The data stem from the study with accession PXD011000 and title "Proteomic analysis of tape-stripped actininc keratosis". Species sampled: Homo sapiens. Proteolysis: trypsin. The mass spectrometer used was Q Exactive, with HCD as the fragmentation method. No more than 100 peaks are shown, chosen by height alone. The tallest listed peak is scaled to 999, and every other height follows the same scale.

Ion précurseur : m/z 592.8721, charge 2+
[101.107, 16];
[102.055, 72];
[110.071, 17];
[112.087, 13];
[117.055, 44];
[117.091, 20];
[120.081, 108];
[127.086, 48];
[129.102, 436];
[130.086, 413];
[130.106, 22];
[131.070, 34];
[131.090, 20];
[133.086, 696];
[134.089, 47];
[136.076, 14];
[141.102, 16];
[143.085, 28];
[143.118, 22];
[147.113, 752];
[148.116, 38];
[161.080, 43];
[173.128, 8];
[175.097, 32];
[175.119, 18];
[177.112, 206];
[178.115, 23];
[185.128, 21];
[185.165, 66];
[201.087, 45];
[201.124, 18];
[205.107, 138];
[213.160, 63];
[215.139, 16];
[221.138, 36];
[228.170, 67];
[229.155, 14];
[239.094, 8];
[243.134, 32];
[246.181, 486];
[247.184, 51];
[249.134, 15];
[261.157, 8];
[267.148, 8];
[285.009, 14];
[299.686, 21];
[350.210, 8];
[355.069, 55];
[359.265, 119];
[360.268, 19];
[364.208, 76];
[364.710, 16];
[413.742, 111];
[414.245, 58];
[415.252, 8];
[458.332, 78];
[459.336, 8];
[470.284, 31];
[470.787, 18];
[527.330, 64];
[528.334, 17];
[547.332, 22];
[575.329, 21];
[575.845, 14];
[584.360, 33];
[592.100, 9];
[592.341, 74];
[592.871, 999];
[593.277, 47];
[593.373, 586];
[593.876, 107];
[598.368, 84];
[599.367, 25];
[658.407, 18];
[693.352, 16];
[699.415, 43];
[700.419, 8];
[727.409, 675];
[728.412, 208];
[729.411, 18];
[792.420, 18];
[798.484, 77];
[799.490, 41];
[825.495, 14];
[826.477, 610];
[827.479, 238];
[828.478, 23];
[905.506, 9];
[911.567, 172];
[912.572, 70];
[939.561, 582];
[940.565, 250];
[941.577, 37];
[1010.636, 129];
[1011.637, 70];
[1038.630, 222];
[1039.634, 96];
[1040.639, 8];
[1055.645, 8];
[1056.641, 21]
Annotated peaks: 592.871 (precursor(2+)); 147.113 (y1); 727.409 (b6); 826.477 (b7); 593.373 (precursor(2+) isotope); 939.561 (b8); 246.181 (y2); 129.102 (y1-H2O); 130.086 (y1-NH3); 940.565 (b8 isotope); 827.479 (b7 isotope); 1038.630 (b9); 728.412 (b6 isotope); 911.567 (a8); 1010.636 (a9); 359.265 (y3); 413.742 (b7(2+)); 593.876 (precursor(2+) 2nd isotope); 1039.634 (b9 isotope); 598.368 (b5); 458.332 (y4); 798.484 (a7); 364.208 (b6(2+)); 102.055 (Imm-E); 912.572 (a8 isotope); 1011.637 (a9 isotope); 228.170 (y2-H2O); 185.165 (internal VL-CO); 527.330 (b4); 213.160 (internal VL); 414.245 (b7(2+) isotope); 247.184 (y2 isotope); 201.087 (internal AE); 699.415 (a6); 799.490 (a7 isotope); 148.116 (y1 isotope); 584.360 (precursor-NH3(2+)); 470.284 (b8(2+)); 599.367 (b5 isotope); 828.478 (b7 2nd isotope); 130.106 (y1-H2O isotope); 185.128 (internal IA); 299.686 (b5(2+)); 131.090 (y1-NH3 isotope); 360.268 (y3 isotope); 470.787 (b8(2+) isotope); 658.407 (y6); 201.124 (internal SL); 729.411 (b6 2nd isotope); 528.334 (b4 isotope); 101.107 (Imm-K); 364.710 (b6(2+) isotope); 229.155 (y2-NH3); 112.087 (Imm-R-NH3); 173.128 (internal SL-CO); 1040.639 (b9 2nd isotope); 700.419 (a6 isotope); 459.336 (y4 isotope)
Ranked matches: {"[+57.0215]-RSLIAEVLVK": 0.30}
Measured neutral mass: 1183.730 Da